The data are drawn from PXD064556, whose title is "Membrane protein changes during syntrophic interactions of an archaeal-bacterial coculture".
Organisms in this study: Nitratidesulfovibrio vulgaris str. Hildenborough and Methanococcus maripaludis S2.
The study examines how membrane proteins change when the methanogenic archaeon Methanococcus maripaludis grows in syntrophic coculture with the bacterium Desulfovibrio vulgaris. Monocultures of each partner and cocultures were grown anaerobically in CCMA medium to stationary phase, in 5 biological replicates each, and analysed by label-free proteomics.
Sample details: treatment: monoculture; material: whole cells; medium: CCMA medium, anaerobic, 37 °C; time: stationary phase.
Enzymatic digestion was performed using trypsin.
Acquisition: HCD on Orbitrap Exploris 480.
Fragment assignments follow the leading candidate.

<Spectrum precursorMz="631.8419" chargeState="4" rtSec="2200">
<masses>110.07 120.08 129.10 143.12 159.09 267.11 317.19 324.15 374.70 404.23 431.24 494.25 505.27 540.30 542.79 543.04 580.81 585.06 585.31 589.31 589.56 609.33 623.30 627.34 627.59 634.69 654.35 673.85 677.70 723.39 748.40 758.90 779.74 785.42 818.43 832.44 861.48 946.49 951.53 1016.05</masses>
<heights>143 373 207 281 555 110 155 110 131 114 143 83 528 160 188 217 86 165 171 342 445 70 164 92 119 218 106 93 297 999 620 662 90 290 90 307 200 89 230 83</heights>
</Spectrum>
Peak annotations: 404.23 = y3 +QTR, 505.27 = y4 +T, 317.19 = y5 2+ +K, 748.40 = y6 +D, 374.70 = y6 2+, 861.48 = y7 +I, 431.24 = y7 2+, 540.30 = y9 2+ +AF, 654.35 = y11 2+ +LD, 951.53 = y16 2+, 634.69 = y16 3+, 1016.05 = y17 2+ +E, 677.70 = y17 3+, 542.79 = y18 4+ +H, 785.42 = y19 3+ +W, 589.31 = y19 4+, 494.25 = b4, 623.30 = b5 +E, 609.33 = b10 2+, 723.39 = b12 2+ +LD, 758.90 = b13 2+ +A, 832.44 = b14 2+ +F, 946.49 = b16 2+ +ID, 143.12 = a2, 627.34 = p-H2O 4+, 627.59 = p-NH3 4+, 267.11 = internal HE, 324.15 = internal WH, 110.07 = Imm-H, 120.08 = Imm-F, 159.09 = Imm-W, 543.04 = y18 4+ M+1, 589.56 = y19 4+ M+1
Peptide candidates:
1) GLWHEPLRLDLDAFIDKTQTR: 0.99
Formula: C114H178N32O33
Monoisotopic mass: 2523.3234 Da
Error: +6.0 ppm
Share of listed intensity explained: 91%
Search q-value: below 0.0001
Protein: Argininosuccinate synthase (argG, P61527)
Taxon: Methanococcus maripaludis
Neutral mass: 2523.338 Da